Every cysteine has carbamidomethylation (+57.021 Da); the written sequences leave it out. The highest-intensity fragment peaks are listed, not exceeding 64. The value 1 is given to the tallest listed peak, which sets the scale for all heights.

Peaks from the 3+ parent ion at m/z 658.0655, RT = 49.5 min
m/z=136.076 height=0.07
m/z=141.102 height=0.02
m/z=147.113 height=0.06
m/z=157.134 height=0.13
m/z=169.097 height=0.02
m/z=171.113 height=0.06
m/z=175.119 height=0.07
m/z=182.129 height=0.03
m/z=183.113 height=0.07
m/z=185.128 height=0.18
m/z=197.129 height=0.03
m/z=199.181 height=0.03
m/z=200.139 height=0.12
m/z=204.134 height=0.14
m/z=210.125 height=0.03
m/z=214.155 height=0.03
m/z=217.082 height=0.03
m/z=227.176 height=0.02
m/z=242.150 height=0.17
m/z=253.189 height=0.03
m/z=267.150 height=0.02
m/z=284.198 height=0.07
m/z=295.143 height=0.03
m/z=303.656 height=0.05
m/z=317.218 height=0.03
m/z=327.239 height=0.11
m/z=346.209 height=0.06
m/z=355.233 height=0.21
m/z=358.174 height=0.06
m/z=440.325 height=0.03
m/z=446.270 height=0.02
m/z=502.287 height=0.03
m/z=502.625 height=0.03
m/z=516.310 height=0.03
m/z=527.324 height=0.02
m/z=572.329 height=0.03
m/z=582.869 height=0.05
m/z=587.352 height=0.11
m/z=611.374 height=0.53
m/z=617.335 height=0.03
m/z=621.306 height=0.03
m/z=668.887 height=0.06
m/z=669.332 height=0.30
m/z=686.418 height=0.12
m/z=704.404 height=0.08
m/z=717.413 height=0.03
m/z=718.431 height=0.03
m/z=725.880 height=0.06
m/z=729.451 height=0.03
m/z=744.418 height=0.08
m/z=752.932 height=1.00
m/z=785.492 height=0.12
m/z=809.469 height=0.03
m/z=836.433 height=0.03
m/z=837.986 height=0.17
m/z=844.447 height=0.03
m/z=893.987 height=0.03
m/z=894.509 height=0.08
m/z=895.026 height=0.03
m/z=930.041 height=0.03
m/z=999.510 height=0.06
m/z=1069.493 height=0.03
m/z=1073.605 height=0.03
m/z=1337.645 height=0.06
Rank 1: IALGLPADGPVIAVLPGSRR
Match probability: 0.99
Elemental formula: C89H154N26O24
Monoisotopic mass: 1971.1629 Da
Mass error: +5.9 ppm
Explained intensity: 57%
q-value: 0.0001
Measured neutral mass: 1971.175 Da
Order not shown by the fragments: P10-L15, P16-R19
Ions assigned: {"y15^2+": 752.93, "y12^2+": 611.37, "b4": 355.23, "b2": 185.13, "internal-ALG": 242.15, "y17^2+": 837.99, "a2": 157.13, "a4": 327.24, "y15-NH3^2+": 744.42, "y14^2+": 704.40, "y1": 175.12, "internal-LGL": 284.20, "y13^2+": 668.89, "internal-LG": 171.11, "y11^2+": 582.87, "y16^2+": 809.47, "y5": 572.33, "y19^2+": 930.04, "internal-PV": 197.13, "internal-PA": 169.10, "internal-PA-CO": 141.10}

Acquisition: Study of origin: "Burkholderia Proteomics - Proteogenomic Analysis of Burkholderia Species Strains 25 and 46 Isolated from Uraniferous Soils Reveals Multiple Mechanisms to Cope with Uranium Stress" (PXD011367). This one is from Burkholderia sp. H5.7(2011). Two Burkholderia strains isolated from uranium-contaminated soil were grown in microcosms with or without uranyl nitrate to study how they cope with uranium stress. Cell proteomes from treated and untreated cultures at day 1, the time of maximum uranium depletion, were compared by label-free shotgun proteomics alongside genome sequencing. The proteins underwent trypsin digestion. These spectra were measured on Q Exactive.